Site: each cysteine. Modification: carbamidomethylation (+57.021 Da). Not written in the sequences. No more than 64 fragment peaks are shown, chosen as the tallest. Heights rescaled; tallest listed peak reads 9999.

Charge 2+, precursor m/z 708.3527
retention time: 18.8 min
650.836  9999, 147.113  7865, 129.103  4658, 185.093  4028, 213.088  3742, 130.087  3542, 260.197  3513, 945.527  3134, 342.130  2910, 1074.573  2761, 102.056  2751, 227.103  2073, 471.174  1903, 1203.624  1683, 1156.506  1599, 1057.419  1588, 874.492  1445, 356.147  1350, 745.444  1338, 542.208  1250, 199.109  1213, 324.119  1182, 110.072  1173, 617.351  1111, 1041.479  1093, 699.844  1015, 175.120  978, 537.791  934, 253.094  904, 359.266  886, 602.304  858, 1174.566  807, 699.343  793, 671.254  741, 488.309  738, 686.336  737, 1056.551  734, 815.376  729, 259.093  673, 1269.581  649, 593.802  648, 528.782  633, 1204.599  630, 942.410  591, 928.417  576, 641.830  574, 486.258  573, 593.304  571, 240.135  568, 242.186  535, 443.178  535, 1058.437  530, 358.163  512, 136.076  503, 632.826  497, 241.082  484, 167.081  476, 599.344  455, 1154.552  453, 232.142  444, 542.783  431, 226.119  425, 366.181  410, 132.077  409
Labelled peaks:
y1	147.113
y2	260.197
y3	359.266
y4	488.309
y5	617.351
y6	745.444
y7	874.492
y8	945.527
y9	1074.573
y9 2+	537.791
y10	1203.624
y10 2+	602.304
y11 2+	650.836
b2	213.088
b3	342.130
b4	471.174
b5	542.208
b6	671.254
b10	1156.506
b11	1269.581
y1-H2O	129.103
y1-NH3	130.087
y2-H2O	242.186
y5-H2O	599.344
y9-H2O	1056.551
y9-H2O 2+	528.782
y10-H2O 2+	593.304
y10-NH3 2+	593.802
y11-H2O 2+	641.830
b3-H2O	324.119
a2	185.093
a4	443.178
precursor-H2O 2+	699.343
precursor-NH3 2+	699.844
int(PE-CO)	199.109
int(PE)	227.103
int(EE-H2O)	241.082
int(EE)	259.093
int(PEE)	356.147
int(EEV)	358.163
int(KEEV)	486.258
imm E	102.056
Interpretation: DPEEAEKEEVIK [firm]
PTMs: none; Molecular formula: C60H98N14O25; Mass error: +5.7 ppm; Explained intensity: 84%; Backbone bonds with an ion: 11 of 11; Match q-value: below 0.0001; Neutral mass: 1414.691 Da; Residues the ladder does not order: none

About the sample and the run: The protease here was trypsin. The instrument was Q Exactive HF.